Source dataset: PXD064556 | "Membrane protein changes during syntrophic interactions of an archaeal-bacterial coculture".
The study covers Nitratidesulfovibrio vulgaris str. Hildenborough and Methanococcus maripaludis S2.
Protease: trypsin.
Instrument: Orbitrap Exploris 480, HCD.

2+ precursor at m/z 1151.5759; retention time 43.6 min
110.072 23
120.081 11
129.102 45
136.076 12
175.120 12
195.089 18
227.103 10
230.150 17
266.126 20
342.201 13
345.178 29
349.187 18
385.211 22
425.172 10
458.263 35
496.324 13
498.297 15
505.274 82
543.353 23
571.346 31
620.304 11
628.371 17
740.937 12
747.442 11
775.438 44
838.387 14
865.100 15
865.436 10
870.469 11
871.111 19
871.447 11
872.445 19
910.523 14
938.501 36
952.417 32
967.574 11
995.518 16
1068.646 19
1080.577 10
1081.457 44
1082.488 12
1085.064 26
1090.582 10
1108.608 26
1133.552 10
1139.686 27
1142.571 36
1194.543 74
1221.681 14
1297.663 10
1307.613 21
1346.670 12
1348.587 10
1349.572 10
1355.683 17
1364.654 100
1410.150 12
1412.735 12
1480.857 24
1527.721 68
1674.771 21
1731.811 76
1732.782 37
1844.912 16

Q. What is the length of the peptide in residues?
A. 21 amino acid residues.

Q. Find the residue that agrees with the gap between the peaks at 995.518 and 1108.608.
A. With a residue mass of 113.084, leucine or isoleucine (L/I) matches the gap of 113.090.

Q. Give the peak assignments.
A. 175.120 y1 +R | 349.187 y3 +SS | 505.274 y5 +GV | 620.304 y6 +D | 838.387 y8 +SM | 952.417 y9 +N | 1081.457 y10 +E | 1194.543 y11 +I | 1307.613 y12 +I | 1364.654 y13 +G | 1527.721 y14 +Y | 1674.771 y15 +F | 1731.811 y16 +G | 1844.912 y17 +L | 230.150 b2 +TK | 345.178 b3 +D | 458.263 b4 +L | 571.346 b5 +L | 628.371 b6 +G | 775.438 b7 +F | 938.501 b8 +Y | 995.518 b9 +G | 1108.608 b10 +I | 1221.681 b11 +I | 1090.582 b10-H2O | 543.353 a5 | 747.442 a7 | 1142.571 precursor-H2O++ | 342.201 DLL internal | 120.081 imm F | 136.076 imm Y

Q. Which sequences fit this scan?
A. TKDLLGFYGIIENSMDGVSSR
Probability: 99%

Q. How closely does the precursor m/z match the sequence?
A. With a calculated m/z of 1151.5728, the error comes to +2.7 ppm.